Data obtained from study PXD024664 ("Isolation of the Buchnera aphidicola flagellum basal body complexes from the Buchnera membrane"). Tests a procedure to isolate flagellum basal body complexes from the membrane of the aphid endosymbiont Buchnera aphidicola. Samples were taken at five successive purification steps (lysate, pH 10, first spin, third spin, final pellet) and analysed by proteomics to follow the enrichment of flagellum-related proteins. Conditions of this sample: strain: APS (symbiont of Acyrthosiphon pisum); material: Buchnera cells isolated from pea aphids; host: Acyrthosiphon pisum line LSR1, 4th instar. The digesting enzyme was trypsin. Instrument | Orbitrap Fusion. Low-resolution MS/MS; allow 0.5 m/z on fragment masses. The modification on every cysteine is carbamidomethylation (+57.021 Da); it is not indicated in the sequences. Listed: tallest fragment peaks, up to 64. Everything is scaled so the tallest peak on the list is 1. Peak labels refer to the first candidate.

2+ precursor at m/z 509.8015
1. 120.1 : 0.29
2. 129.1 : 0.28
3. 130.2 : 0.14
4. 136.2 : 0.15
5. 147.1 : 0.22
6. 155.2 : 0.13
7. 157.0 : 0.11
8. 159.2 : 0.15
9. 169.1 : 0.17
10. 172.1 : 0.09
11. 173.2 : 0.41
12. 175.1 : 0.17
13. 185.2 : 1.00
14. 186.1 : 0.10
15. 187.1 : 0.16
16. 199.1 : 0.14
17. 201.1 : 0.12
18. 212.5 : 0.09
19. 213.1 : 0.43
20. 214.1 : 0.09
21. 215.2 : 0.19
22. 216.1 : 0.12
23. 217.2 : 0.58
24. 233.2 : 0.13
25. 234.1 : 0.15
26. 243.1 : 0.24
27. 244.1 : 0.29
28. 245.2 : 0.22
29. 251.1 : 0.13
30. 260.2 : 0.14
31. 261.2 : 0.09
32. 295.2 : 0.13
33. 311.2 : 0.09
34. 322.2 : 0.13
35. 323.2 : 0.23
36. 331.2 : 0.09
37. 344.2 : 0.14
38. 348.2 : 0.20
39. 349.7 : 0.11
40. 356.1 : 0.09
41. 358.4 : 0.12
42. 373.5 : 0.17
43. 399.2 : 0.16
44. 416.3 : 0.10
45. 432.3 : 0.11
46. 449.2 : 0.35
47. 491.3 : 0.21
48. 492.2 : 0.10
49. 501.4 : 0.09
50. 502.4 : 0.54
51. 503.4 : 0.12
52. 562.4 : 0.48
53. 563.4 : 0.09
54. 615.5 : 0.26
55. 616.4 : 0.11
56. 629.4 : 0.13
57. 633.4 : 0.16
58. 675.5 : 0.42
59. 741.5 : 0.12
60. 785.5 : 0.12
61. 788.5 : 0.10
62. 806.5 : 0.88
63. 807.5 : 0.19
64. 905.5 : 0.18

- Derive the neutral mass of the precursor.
  First m/z − 1.00728, then × 2: 1017.588 Da.

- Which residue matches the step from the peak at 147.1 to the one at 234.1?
  Taking the difference yields 87.0, in agreement with serine (S), residue mass 87.0.

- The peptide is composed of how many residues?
  9 residues long.

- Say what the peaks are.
  147.1 [y1], 234.1 [y2], 348.2 [y3], 449.2 [y4], 562.4 [y5], 675.5 [y6], 806.5 [y7], 905.5 [y8], 213.1 [b2], 344.2 [b3], 785.5 [b7], 217.2 [y2-NH3], 432.3 [y4-NH3], 788.5 [y7-H2O], 185.2 [a2], 563.4 [y5 M+1], 807.5 [y7 M+1]

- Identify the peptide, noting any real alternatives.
  IVMLLTNSK
Conf.: 0.99

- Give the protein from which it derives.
  Aspartate--tRNA ligase (aspS, P57401), residues 538 to 546.

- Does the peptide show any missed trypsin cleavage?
  Count: 0.

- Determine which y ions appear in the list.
  y1, y2, y3, y4, y5, y6, y7 and y8.